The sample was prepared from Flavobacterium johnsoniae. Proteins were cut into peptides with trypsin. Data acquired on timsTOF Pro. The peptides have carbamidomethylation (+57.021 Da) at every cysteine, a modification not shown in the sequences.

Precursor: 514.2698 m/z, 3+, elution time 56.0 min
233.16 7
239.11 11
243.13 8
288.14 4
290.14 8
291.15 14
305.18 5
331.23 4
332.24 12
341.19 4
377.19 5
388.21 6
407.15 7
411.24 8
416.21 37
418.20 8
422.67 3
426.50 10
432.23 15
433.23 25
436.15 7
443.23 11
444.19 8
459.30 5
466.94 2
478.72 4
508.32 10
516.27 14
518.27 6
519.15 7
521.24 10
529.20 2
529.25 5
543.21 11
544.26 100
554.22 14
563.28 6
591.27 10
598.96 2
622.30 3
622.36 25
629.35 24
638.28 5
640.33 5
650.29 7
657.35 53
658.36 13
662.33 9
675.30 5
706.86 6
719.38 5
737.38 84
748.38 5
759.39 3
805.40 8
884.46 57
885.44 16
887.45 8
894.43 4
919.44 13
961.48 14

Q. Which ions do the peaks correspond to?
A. y_3 +IAK at 331.23, y_4 +Q at 459.30, y_5 +Y at 622.36, y_6 +D at 737.38, y_7 +F at 884.46, b_2 +RM at 288.14, b_3 +Q at 416.21, b_4 +Q at 544.26, b_5 +L at 657.35, b_7 +FD at 919.44, b_10(2+) +YQI at 662.33, y_6-H2O at 719.38, a_3 at 388.21, a_5 at 629.35, internal-DYQ at 407.15

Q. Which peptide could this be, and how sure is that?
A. RMQQLFDYQIAK (firm, 99%)

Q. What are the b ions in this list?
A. b2, b3, b4, b5, b7 and b10.

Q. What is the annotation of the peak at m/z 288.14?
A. m/z 288.14 is b_2: the first 2 residues (RM), charge 1+.